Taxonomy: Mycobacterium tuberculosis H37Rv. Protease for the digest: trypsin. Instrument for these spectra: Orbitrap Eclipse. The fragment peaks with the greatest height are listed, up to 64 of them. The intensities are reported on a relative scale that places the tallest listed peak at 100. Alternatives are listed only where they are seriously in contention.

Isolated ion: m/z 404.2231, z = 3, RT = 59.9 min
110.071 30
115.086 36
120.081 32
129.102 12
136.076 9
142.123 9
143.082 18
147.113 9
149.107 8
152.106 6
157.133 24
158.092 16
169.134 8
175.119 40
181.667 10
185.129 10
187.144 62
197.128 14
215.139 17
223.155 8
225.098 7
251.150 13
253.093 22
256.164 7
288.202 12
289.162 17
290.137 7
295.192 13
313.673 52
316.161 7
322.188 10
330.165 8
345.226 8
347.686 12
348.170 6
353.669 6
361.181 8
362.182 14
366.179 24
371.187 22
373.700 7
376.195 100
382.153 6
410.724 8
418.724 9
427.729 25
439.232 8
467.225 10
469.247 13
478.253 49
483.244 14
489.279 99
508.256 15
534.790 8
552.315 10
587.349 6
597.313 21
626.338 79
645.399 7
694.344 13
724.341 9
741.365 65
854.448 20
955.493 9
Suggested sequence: AALTLDHLSGGR
Assignment confidence: 99%
Also possible: -
Theoretical neutral mass: 1209.6466 Da
Error: +0.7 ppm
Intensity explained: 76%
Cleavages seen: 9 of 11
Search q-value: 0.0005
Source protein: Putative coenzyme F420-dependent oxidoreductase Rv3520c (Rv3520c, O53565)
Protein positions: 81-92
Neutral mass: 1209.647 Da
Residues whose order the peaks leave open: none
Ion assignments:
110.071 30 imm H
115.086 36 a2
120.081 32 unassigned
129.102 12 unassigned
136.076 9 unassigned
142.123 9 unassigned
143.082 18 b2
147.113 9 unassigned
149.107 8 unassigned
152.106 6 unassigned
157.133 24 internal AL-CO
158.092 16 y1-NH3
169.134 8 unassigned
175.119 40 y1
181.667 10 unassigned
185.129 10 internal AL
187.144 62 internal LT-CO
197.128 14 internal LT-H2O
215.139 17 internal LT
223.155 8 internal HL-CO
225.098 7 internal DH-CO
251.150 13 internal HL
253.093 22 internal DH
256.164 7 b3
288.202 12 unassigned
289.162 17 y3
290.137 7 unassigned
295.192 13 unassigned
313.673 52 y6++
316.161 7 unassigned
322.188 10 unassigned
330.165 8 internal TLD
345.226 8 unassigned
347.686 12 unassigned
348.170 6 unassigned
353.669 6 unassigned
361.181 8 unassigned
362.182 14 y7-H2O++
366.179 24 internal LDH
371.187 22 y7++
373.700 7 unassigned
376.195 100 y4
382.153 6 unassigned
410.724 8 unassigned
418.724 9 y8-H2O++
427.729 25 y8++
439.232 8 unassigned
467.225 10 internal TLDH
469.247 13 y9-H2O++
478.253 49 y9++
483.244 14 unassigned
489.279 99 y5
508.256 15 unassigned
534.790 8 y10++
552.315 10 unassigned
587.349 6 unassigned
597.313 21 unassigned
626.338 79 y6
645.399 7 unassigned
694.344 13 unassigned
724.341 9 y7-NH3
741.365 65 y7
854.448 20 y8
955.493 9 y9